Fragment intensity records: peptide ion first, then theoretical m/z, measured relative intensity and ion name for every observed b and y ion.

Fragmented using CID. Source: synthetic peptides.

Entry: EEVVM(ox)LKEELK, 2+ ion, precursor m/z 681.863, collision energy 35
259.092, 1343 b2 | 260.197, 4609 y2 | 358.161, 833 b3 | 380.234, 96 y6++ | 389.239, 1504 y3 |
423.225, 410 b7++ | 453.752, 1237 y7++ | 457.229, 708 b4 | 503.286, 2003 y8++ | 518.282, 3235 y4 |
552.268, 445 b9++ | 552.820, 10000 y9++ | 604.265, 565 b5 | 608.810, 1199 b10++ | 617.342, 3401 y10++ |
646.377, 3643 y5 | 717.349, 889 b6 | 759.461, 2864 y6 | 845.444, 899 b7 | 906.496, 5415 y7 |
974.486, 1355 b8 | 1005.565, 4934 y8 | 1103.529, 7485 b9 | 1104.633, 2993 y9 | 1216.613, 2905 b10 |
1233.676, 277 y10

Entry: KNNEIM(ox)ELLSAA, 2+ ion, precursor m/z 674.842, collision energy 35
243.145, 200 b2 | 248.124, 1841 y3 | 357.188, 264 b3 | 361.208, 1129 y4 | 438.200, 247 b7++ |
474.292, 604 y5 | 486.231, 1062 b4 | 494.742, 1331 b8++ | 551.284, 5332 b9++ | 594.800, 9238 b10++ |
599.315, 2771 b5 | 603.335, 1444 y6 | 630.319, 8530 b11++ | 746.350, 1508 b6 | 750.370, 1556 y7 |
863.454, 796 y8 | 875.393, 1155 b7 | 988.477, 4272 b8 | 992.497, 95 y9 | 1101.561, 10000 b9 |
1106.540, 148 y10 | 1188.593, 1776 b10 | 1220.583, 145 y11 | 1259.630, 16 b11

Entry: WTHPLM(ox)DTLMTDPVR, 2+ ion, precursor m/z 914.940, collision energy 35
274.187, 121 y2 | 288.134, 47 b2 | 371.240, 1896 y3 | 416.223, 131 y7++ | 425.193, 1862 b3 |
449.200, 151 b7++ | 486.267, 353 y4 | 522.246, 257 b4 | 524.261, 269 y9++ | 556.266, 284 b9++ |
587.315, 275 y5 | 621.786, 270 b10++ | 635.330, 330 b5 | 654.320, 617 y11++ | 672.310, 281 b11++ |
702.847, 1254 y12++ | 718.355, 387 y6 | 771.376, 5127 y13++ | 778.350, 225 b13++ | 782.365, 684 b6 |
821.900, 967 y14++ | 831.439, 407 y7 | 897.392, 10000 b7 | 932.487, 187 y8 | 998.440, 221 b8 |
1047.514, 84 y9 | 1111.524, 96 b9 | 1194.549, 555 y10 | 1242.565, 601 b10 | 1307.633, 782 y11 |
1343.612, 324 b11 | 1404.686, 6719 y12 | 1458.639, 1643 b12 | 1541.745, 210 y13 | 1555.692, 56 b13 |
1654.760, 679 b14

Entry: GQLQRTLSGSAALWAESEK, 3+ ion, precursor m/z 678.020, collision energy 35
276.155, 792 y2 | 282.137, 184 y5++ | 292.169, 289 b5++ | 299.171, 140 b3 | 363.187, 2831 y3 |
375.177, 516 y6++ | 399.235, 631 b7++ | 427.230, 269 b4 | 431.719, 1077 y7++ | 467.237, 817 y8++ |
471.262, 1227 b9++ | 492.230, 3224 y4 | 514.778, 861 b10++ | 546.272, 1045 y10++ | 550.296, 2681 b11++ |
563.267, 4435 y5 | 574.783, 685 y11++ | 585.815, 4961 b12++ | 618.299, 2262 y12++ | 642.357, 10000 b13++ |
674.841, 28 y13++ | 684.379, 453 b6 | 725.365, 1689 y14++ | 735.397, 3169 b14++ | 749.346, 8134 y6 |
770.915, 7554 b15++ | 797.463, 1653 b7 | 803.415, 1309 y15++ | 835.436, 8788 b16++ | 862.430, 2977 y7 |
867.444, 1659 y16++ | 878.952, 2997 b17++ | 923.987, 1592 y17++ | 933.468, 2733 y8 | 941.516, 522 b9 |
943.474, 3446 b18++ | 988.016, 49 y18++ | 1004.505, 936 y9 | 1028.548, 127 b10 | 1091.537, 324 y10 |
1099.585, 286 b11 | 1148.558, 242 y11 | 1170.623, 268 b12 | 1235.590, 317 y12 | 1283.707, 171 b13 |
1348.674, 15 y13 | 1469.786, 28 b14 | 1540.823, 15 b15

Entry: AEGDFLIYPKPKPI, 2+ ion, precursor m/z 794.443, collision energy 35
229.155, 402 y2 | 258.108, 27 b3 | 357.250, 81 y3 | 373.135, 401 b4 | 454.302, 1007 y4 |
478.302, 127 y8++ | 520.204, 224 b5 | 534.844, 10 y9++ | 582.397, 951 y5 | 608.379, 1182 y10++ |
616.322, 167 b11++ | 633.288, 1776 b6 | 665.892, 257 y11++ | 679.450, 5854 y6 | 680.369, 1716 b12++ |
694.403, 2065 y12++ | 746.372, 2537 b7 | 758.924, 247 y13++ | 842.513, 10000 y7 | 909.435, 2075 b8 |
955.598, 3928 y8 | 1006.488, 133 b9 | 1068.682, 1635 y9 | 1134.583, 306 b10 | 1215.750, 512 y10 |
1231.636, 100 b11 | 1330.777, 42 y11 | 1359.731, 2605 b12 | 1387.798, 136 y12

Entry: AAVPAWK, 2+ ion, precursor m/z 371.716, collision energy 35
143.081, 1180 b2 | 147.113, 51 y1 | 242.150, 3640 b3 | 251.145, 220 y4++ | 300.679, 2729 y5++ |
333.192, 47 y2 | 336.197, 38 y6++ | 339.203, 50 b4 | 404.229, 52 y3 | 410.240, 23 b5 |
501.282, 10000 y4 | 596.319, 134 b6 | 600.350, 3459 y5 | 671.388, 119 y6

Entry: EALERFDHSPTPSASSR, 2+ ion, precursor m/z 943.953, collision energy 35
314.171, 23 b3 | 349.183, 38 y3 | 420.220, 59 y4 | 443.214, 20 b4 | 499.738, 7 b8++ |
507.252, 25 y5 | 513.752, 27 y10++ | 571.265, 86 y11++ | 591.781, 14 b10++ | 599.315, 236 b5 |
604.305, 379 y6 | 642.304, 29 b11++ | 644.799, 31 y12++ | 690.831, 14 b12++ | 705.353, 100 y7 |
722.850, 1105 y13++ | 734.347, 237 b13++ | 746.383, 159 b6 | 769.865, 65 b14++ | 787.371, 101 y14++ |
802.405, 741 y8 | 813.381, 33 b15++ | 856.897, 139 b16++ | 861.410, 8218 b7 | 879.432, 995 y16++ |
889.437, 629 y9 | 998.469, 357 b8 | 1026.496, 10000 y10 | 1085.501, 296 b9 | 1141.523, 239 y11 |
1182.554, 44 b10 | 1283.601, 106 b11 | 1288.592, 305 y12 | 1380.654, 11 b12 | 1444.693, 1 y13 |
1467.686, 21 b13 | 1538.723, 39 b14 | 1573.735, 6 y14 | 1625.755, 17 b15 | 1686.819, 7 y15 |
1712.787, 123 b16

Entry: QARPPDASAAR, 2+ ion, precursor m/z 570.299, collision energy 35
175.119, 595 y1 | 200.103, 122 b2 | 238.135, 82 y5++ | 246.156, 161 y2 | 317.193, 29 y3 |
333.172, 26 b6++ | 344.175, 226 y7++ | 356.204, 1493 b3 | 392.701, 1125 y8++ | 404.225, 513 y4 |
453.257, 346 b4 | 470.752, 726 y9++ | 475.262, 10000 y5 | 483.244, 874 b10++ | 506.270, 663 y10++ |
590.289, 256 y6 | 665.337, 7832 b6 | 687.342, 654 y7 | 736.374, 185 b7 | 784.395, 4475 y8 |
823.406, 185 b8 | 894.443, 655 b9 | 940.496, 58 y9 | 965.480, 1142 b10 | 1011.533, 278 y10

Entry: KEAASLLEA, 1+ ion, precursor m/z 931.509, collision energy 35
258.145, 7 b2 | 329.182, 230 b3 | 332.182, 110 y3 | 400.219, 660 b4 | 445.266, 7 y4 |
487.251, 429 b5 | 532.298, 31 y5 | 600.335, 3196 b6 | 603.335, 116 y6 | 674.372, 247 y7 |
713.419, 7817 b7 | 803.415, 257 y8 | 842.462, 10000 b8

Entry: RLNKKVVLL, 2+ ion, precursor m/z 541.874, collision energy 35
245.186, 356 y2 | 270.192, 48 b2 | 286.213, 106 y5++ | 320.716, 165 b5++ | 344.254, 58 y3 |
350.260, 12 y6++ | 370.250, 451 b6++ | 384.235, 91 b3 | 407.281, 14 y7++ | 419.785, 2676 b7++ |
443.323, 70 y4 | 463.823, 183 y8++ | 476.327, 10000 b8++ | 512.330, 426 b4 | 571.418, 104 y5 |
640.425, 438 b5 | 699.513, 14 y6 | 739.494, 900 b6 | 813.556, 6 y7 | 838.562, 687 b7 |
926.640, 26 y8 | 951.646, 49 b8

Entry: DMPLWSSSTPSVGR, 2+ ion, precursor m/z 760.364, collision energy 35
232.140, 170 y2 | 247.075, 56 b2 | 331.209, 51 y3 | 344.127, 137 b3 | 352.190, 16 y7++ |
418.241, 65 y4 | 439.222, 44 y9++ | 457.212, 415 b4 | 515.294, 2954 y5 | 532.262, 196 y10++ |
588.804, 115 y11++ | 616.341, 987 y6 | 637.330, 10000 y12++ | 643.291, 1443 b5 | 702.851, 106 y13++ |
703.373, 908 y7 | 730.323, 498 b6 | 790.405, 1166 y8 | 817.355, 221 b7 | 877.437, 3015 y9 |
904.387, 441 b8 | 1005.435, 1032 b9 | 1063.517, 1251 y10 | 1102.487, 19 b10 | 1176.601, 111 y11 |
1189.519, 46 b11 | 1273.654, 293 y12 | 1288.588, 398 b12 | 1345.609, 42 b13